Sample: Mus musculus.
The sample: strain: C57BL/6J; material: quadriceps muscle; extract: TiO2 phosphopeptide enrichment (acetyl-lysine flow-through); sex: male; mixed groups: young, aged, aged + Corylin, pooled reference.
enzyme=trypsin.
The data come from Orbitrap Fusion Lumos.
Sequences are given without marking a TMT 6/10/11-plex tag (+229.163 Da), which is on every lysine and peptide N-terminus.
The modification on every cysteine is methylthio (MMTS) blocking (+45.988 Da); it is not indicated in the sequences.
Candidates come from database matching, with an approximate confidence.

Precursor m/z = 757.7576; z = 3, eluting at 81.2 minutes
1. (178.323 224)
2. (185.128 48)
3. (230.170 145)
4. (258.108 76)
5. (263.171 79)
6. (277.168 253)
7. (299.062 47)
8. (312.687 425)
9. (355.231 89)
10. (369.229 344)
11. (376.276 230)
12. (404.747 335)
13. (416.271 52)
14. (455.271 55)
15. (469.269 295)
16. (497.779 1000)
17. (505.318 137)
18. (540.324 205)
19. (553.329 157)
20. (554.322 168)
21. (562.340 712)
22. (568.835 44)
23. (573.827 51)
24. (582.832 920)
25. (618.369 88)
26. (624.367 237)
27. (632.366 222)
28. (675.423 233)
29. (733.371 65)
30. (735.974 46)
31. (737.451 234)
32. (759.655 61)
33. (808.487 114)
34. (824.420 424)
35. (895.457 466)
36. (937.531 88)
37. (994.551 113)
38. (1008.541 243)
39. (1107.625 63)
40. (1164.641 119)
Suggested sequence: VSHALAEGLGVIACIGEK
Match confidence: firm
Modifications: only the fixed ones
Precursor error: -1.0 ppm
Share of listed intensity explained: 87%
Bond coverage: 16 of 17
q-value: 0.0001
From protein: Triosephosphate isomerase (Tpi1, P17751)
Organism: Mus musculus
Marked peaks: y1 (376.276); y2 (505.318); y3 (562.340); y4 (675.423); y5 (824.420); y6 (895.457); y7 (1008.541); b2 (416.271); b3 (553.329); b3++ (277.168); b4 (624.367); b4++ (312.687); b5 (737.451); b5++ (369.229); b6 (808.487); b6++ (404.747); b7 (937.531); b7++ (469.269); b8 (994.551); b8++ (497.779); b9 (1107.625); b9++ (554.322); b10++ (582.832); b11++ (632.366); b10-H2O++ (573.827); int. AL (185.128); int. AEG (258.108); whole tag (230.170)